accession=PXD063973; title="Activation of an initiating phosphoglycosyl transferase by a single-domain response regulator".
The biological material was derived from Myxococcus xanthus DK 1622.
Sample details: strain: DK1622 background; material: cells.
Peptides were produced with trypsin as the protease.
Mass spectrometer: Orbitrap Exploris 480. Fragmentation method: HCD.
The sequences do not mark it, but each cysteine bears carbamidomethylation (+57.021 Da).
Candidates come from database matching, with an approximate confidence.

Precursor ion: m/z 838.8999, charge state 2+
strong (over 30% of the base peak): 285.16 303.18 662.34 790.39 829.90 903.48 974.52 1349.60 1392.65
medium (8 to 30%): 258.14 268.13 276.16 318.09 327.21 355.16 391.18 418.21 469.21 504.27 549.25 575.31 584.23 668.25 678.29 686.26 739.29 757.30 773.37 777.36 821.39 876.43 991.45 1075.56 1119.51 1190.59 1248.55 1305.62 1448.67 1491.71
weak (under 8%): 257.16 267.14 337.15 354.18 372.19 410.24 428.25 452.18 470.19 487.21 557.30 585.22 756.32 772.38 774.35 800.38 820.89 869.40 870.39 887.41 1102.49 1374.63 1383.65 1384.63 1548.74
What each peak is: 276.16 -> y2 +EK, 391.18 -> y3 +D, 504.27 -> y4 +L, 575.31 -> y5 +A, 662.34 -> y6 +S, 790.39 -> y7 +Q, 903.48 -> y8 +L, 974.52 -> y9 +A, 1075.56 -> y10 +T, 1190.59 -> y11 +D, 1305.62 -> y12 +D, 1392.65 -> y13 +S, 1491.71 -> y14 +V, 1548.74 -> y15 +G, 285.16 -> b3 +QGV, 372.19 -> b4 +S, 487.21 -> b5 +D, 887.41 -> b9, 1102.49 -> b11 +QS, 258.14 -> y2-H2O, 557.30 -> y5-H2O, 772.38 -> y7-H2O, 773.37 -> y7-NH3, 1374.63 -> y13-H2O, 267.14 -> b3-H2O, 268.13 -> b3-NH3, 354.18 -> b4-H2O, 355.16 -> b4-NH3, 469.21 -> b5-H2O, 470.19 -> b5-NH3, 584.23 -> b6-H2O, 585.22 -> b6-NH3, 686.26 -> b7-NH3, 756.32 -> b8-H2O, 757.30 -> b8-NH3, 869.40 -> b9-H2O, 870.39 -> b9-NH3, 1383.65 -> b14-H2O, 1384.63 -> b14-NH3, 257.16 -> a3, 829.90 -> prec-H2O 2+, 318.09 -> SDD internal
Best candidate: QGVSDDTALQSALDEK
Est. probability: 0.99
Elemental formula: C68H113N19O30
Matched intensity: 69%
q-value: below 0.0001